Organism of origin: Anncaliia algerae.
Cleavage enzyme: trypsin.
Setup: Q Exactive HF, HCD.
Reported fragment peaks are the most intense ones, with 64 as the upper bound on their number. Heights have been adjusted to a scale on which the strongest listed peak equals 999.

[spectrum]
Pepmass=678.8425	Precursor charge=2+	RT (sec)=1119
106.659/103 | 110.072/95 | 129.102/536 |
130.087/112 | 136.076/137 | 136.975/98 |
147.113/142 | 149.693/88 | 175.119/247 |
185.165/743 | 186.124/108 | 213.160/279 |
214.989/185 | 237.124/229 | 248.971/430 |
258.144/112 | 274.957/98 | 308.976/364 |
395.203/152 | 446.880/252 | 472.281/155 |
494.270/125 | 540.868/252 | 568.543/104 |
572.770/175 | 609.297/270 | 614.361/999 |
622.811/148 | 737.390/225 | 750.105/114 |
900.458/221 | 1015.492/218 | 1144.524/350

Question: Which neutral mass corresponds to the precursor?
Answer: 1355.670 Da = 2 × (m/z − 1.00728).

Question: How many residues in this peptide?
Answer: The peptide has 11 residues.

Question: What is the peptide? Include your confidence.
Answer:
* LVEDYKDVYGR (prob. 0.99)

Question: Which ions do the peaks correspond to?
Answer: [(175.119, "y1"), (395.203, "y3"), (494.270, "y4"), (609.297, "y5"), (737.390, "y6"), (900.458, "y7"), (1015.492, "y8"), (1144.524, "y9"), (572.770, "y9++"), (213.160, "b2"), (185.165, "a2"), (136.076, "imm. Y")]

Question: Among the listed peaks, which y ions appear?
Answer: y1, y3, y4, y5, y6, y7, y8 and y9.

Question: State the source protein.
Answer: Proteasome alpha-type subunits domain-containing protein (H312_00335, A0A059F5C7), residues 91 to 101.

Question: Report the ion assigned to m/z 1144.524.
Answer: m/z 1144.524, ion y9, the last 9 residues (EDYKDVYGR), charge 1+.

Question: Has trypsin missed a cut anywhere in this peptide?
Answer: Missed after K6; count 1.